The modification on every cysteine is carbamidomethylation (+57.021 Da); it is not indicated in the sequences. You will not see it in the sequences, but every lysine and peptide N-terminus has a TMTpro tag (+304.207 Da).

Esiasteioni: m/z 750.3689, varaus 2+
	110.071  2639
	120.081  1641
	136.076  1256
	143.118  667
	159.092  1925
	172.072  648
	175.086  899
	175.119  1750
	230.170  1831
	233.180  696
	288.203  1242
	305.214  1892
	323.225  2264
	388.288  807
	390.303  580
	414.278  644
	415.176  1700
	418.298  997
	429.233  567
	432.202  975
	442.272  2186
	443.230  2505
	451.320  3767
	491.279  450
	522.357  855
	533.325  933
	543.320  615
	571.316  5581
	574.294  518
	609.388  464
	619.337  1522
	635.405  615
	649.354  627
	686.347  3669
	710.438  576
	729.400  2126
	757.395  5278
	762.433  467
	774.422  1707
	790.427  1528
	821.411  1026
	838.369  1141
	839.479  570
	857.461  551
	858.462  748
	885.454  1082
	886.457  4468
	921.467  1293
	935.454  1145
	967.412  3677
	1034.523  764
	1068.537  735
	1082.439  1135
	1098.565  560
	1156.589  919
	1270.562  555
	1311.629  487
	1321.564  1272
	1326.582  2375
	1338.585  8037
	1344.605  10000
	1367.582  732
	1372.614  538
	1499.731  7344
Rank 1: IDEQMFPCR
Conf.: secure, 99%
Mods: only the fixed ones
Formula: C58[13C]7H103N15[15N]2O19S2
Monoisotopic mass: 1498.7233 Da
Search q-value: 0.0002
Protein match: Muskelin (Mkln1, Q99PV3)
Peak labels: 120.08 is imm. F; 175.12 is y1; 305.21 is whole tag; 390.30 is a1; 415.18 is y3-NH3; 418.30 is b1; 432.20 is y3; 533.33 is b2; 762.43 is a4; 790.43 is b4; 838.37 is y6; 921.47 is b5; 967.41 is y7; 1068.54 is b6; 1082.44 is y8; 1499.73 is parent

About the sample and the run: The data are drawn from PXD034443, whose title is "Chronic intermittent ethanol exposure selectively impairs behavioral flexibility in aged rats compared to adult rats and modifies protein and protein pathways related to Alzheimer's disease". The sample originates from Rattus norvegicus. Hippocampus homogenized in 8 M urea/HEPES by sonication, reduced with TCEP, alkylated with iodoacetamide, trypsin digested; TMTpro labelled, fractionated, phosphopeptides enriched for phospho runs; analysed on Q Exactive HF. Sample conditions: material: hippocampus; time: young adult (8 weeks old at start); tmt mix: ethanol gavage and water gavage rats; fraction: 22. The digesting enzyme was trypsin. For these measurements the instrument was Q Exactive HF.